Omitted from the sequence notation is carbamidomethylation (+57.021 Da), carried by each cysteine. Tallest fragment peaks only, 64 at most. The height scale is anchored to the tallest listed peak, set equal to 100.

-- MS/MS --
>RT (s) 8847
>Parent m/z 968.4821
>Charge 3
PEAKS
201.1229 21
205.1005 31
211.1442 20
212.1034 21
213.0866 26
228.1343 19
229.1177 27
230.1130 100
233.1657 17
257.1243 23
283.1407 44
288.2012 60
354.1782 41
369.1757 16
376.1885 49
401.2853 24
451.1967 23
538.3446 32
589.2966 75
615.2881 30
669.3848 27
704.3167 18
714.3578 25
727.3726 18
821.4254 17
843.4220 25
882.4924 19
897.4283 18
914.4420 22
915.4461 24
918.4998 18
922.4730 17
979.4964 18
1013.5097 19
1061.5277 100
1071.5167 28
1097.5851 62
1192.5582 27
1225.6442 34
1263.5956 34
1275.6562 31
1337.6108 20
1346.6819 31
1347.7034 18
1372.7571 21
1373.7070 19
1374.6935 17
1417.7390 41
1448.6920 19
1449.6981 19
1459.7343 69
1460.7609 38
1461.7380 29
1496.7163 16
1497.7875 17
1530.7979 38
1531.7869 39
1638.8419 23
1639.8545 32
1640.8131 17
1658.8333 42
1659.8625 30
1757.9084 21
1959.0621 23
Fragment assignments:
1459.7343  y12
1097.5851  y9
288.2012  y2
376.1885  internal FVE
283.1407  internal PAN
1658.8333  y14
354.1782  internal PANA
1225.6442  y10
538.3446  y4
205.1005  a2
615.2881  internal PANANF
669.3848  y5
401.2853  y3
257.1243  internal ANA
1757.9084  y15
882.4924  y7
979.4964  y17^2
1640.8131  y14-H2O
Possible sequences:
* MTPANANFVEAVQASFQSQNVMHLIR	very likely, 90%
Chemical formula: C126H199N37O38S2
Calculated mass: 2902.4218 Da
Explained intensity: 33%
Cleavages seen: 11 of 25
Protein match: Thioesterase/thiol ester dehydrase-isomerase (Rmet_5037, Q1LD77)
Residues whose order the peaks leave open: M1-V9, E10-A11, Q13-A14, S15-F16, S18-Q19, N20-V21, I25-R26

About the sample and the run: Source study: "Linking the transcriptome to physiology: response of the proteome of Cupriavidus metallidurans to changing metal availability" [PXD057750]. Origin (species): Cupriavidus metallidurans CH34. The proteins were cleaved with trypsin. Acquisition: HCD on Orbitrap Exploris 480.